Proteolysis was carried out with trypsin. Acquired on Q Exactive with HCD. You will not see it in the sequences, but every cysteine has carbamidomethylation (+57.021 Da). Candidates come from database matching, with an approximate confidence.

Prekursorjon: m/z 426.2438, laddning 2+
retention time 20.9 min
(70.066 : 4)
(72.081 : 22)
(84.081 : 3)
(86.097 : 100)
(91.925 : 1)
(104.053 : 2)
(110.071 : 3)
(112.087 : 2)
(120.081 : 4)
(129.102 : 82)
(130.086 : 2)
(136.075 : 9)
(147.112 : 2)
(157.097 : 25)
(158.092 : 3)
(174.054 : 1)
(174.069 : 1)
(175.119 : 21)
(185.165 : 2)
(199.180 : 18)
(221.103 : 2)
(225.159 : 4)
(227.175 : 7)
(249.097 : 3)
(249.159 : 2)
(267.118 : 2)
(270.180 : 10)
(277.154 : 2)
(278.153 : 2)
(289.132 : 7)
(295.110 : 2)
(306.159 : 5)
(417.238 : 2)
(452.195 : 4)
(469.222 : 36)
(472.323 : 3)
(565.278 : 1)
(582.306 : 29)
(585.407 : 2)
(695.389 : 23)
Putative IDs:
#1 GVLLYMR, probability 99%
Precursor error: -0.5 ppm | Intensity explained: 92% | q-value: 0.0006 | From protein: Riboflavin biosynthesis protein RibBA (ribBA, A3DBL8) | Location: 287-293 | Taxon: Acetivibrio thermocellus | Observed mass: 850.473 Da
Peak labels:
- L/I immonium, 86.10
- a2, 129.10
- y3, 469.22
- y4, 582.31
- b2, 157.10
- y5, 695.39
- V immonium, 72.08
- y1, 175.12
- int(LL-CO), 199.18
- b3, 270.18
- Y immonium, 136.08
- y2-NH3, 289.13
- int(LL), 227.18
- y2, 306.16
- y3-NH3, 452.20
- y1-NH3, 158.09
- int(YM-CO), 267.12
- int(LY), 277.15
- R-NH3 immonium, 112.09
- int(YM), 295.11
- M immonium, 104.05
- int(LY-CO), 249.16
- p-H2O++, 417.24
- y4-NH3, 565.28